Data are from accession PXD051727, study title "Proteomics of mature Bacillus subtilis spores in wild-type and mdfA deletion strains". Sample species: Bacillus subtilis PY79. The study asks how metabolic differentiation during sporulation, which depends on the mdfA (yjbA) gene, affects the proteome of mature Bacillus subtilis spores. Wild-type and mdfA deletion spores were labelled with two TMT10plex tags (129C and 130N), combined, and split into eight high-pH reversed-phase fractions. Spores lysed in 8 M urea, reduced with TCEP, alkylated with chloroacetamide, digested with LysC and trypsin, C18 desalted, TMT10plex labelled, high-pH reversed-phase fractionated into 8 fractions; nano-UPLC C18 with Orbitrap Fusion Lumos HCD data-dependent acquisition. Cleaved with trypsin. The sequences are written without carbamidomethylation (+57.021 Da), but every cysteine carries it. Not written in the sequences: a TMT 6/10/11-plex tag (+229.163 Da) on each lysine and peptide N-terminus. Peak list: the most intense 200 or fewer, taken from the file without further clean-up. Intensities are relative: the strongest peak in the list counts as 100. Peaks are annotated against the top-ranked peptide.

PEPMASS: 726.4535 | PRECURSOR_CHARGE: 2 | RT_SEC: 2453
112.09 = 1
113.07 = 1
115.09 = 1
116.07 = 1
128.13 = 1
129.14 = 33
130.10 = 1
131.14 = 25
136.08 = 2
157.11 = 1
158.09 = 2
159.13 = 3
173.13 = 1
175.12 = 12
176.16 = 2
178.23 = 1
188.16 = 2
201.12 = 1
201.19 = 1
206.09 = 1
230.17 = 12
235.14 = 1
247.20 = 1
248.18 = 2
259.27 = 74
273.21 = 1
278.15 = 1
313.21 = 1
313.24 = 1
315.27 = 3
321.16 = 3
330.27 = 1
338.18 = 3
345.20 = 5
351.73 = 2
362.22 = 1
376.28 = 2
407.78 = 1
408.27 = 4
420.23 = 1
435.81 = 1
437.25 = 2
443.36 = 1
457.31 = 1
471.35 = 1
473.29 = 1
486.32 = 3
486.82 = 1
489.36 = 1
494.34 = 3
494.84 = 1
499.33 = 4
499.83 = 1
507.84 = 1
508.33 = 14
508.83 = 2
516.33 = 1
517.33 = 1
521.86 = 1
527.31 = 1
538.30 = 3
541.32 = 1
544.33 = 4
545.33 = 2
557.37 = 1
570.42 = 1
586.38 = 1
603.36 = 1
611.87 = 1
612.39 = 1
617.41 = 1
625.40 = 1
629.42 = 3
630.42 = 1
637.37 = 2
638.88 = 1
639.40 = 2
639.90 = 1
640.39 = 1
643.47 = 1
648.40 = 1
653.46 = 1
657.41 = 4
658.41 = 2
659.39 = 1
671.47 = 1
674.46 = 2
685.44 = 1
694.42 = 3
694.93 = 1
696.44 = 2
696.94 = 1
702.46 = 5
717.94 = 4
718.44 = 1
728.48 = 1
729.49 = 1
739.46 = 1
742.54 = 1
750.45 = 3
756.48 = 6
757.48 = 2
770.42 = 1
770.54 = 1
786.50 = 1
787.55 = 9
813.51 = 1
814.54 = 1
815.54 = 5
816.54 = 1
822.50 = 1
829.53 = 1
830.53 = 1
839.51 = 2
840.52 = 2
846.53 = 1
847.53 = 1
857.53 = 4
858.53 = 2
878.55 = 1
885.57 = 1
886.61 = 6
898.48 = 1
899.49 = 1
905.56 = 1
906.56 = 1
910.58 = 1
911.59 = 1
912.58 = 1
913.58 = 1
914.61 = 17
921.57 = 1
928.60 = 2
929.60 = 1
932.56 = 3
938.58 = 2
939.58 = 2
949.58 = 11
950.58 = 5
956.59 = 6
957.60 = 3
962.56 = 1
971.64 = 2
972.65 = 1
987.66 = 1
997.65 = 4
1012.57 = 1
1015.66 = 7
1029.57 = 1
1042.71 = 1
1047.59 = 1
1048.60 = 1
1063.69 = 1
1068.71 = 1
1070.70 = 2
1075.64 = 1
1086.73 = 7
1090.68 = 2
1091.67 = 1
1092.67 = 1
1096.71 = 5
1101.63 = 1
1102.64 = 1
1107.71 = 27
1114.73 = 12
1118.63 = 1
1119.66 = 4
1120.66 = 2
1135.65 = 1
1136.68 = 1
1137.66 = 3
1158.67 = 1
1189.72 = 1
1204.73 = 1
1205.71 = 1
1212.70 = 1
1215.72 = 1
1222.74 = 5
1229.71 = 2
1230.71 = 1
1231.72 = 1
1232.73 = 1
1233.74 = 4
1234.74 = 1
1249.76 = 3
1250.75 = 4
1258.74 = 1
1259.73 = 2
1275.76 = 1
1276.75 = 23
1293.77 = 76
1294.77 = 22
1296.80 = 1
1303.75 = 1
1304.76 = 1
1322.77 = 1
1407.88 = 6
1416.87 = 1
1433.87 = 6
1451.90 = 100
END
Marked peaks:
| m/z | ion |
|---|---|
| 175.12 | y1 |
| 338.18 | y2 |
| 437.25 | y3 |
| 538.30 | y4 |
| 637.37 | y5 |
| 750.45 | y6 |
| 1107.71 | y7 |
| 345.20 | b1 |
| 702.46 | b2 |
| 815.54 | b3 |
| 914.61 | b4 |
| 1015.66 | b5 |
| 508.33 | b5(2+) |
| 1114.73 | b6 |
| 639.40 | b7(2+) |
| 157.11 | y1-H2O |
| 158.09 | y1-NH3 |
| 321.16 | y2-NH3 |
| 420.23 | y3-NH3 |
| 1090.68 | y7-NH3 |
| 997.65 | b5-H2O |
| 499.33 | b5-H2O(2+) |
| 1096.71 | b6-H2O |
| 674.46 | a2 |
| 787.55 | a3 |
| 886.61 | a4 |
| 987.66 | a5 |
| 1086.73 | a6 |
| 717.94 | parent-NH3(2+) |
| 1451.90 | parent |
| 570.42 | KIV internal |
| 671.47 | KIVT internal |
| 112.09 | immonium R-NH3 |
| 136.08 | immonium Y |
| 230.17 | tag ion |
| 128.13 | tag reporter |
| 129.14 | tag reporter |
| 131.14 | tag reporter |
| 499.83 | b5-H2O(2+) 13C |
| 508.83 | b5(2+) 13C |
| 639.90 | b7(2+) 13C |
| 718.44 | parent-NH3(2+) 13C |
| 816.54 | b3 13C |
Shortlist: {"DKIVTVYR": "99%"}
Formula: C61[13C]8H116N14[15N]2O17
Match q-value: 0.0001
Protein match: Spore coat protein B (cotB, P07789)
Protein positions: 25-32
Organism: Bacillus subtilis
Precursor neutral mass: 1450.892 Da